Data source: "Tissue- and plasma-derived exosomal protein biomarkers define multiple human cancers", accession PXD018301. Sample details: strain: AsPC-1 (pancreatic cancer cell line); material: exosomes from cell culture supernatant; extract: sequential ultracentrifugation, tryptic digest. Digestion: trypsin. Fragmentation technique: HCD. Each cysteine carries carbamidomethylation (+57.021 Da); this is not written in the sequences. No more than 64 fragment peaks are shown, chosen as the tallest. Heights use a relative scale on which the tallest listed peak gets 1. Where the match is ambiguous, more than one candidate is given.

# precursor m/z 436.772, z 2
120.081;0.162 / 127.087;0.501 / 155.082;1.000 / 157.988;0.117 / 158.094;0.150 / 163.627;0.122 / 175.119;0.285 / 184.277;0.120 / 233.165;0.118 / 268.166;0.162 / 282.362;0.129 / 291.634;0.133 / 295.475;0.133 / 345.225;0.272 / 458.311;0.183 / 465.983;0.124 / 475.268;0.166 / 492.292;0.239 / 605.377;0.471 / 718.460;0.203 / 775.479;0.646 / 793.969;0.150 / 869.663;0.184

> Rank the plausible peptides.
1. PGLIFGIR - 99%

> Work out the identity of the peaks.
120.081 -> imm(F), 127.087 -> a2, 155.082 -> b2, 158.094 -> y1-NH3, 175.119 -> y1, 268.166 -> b3, 345.225 -> y3, 475.268 -> y4-NH3, 492.292 -> y4, 605.377 -> y5, 718.460 -> y6, 775.479 -> y7

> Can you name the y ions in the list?
y1, y3, y4, y5, y6 and y7.

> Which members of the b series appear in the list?
b2 and b3.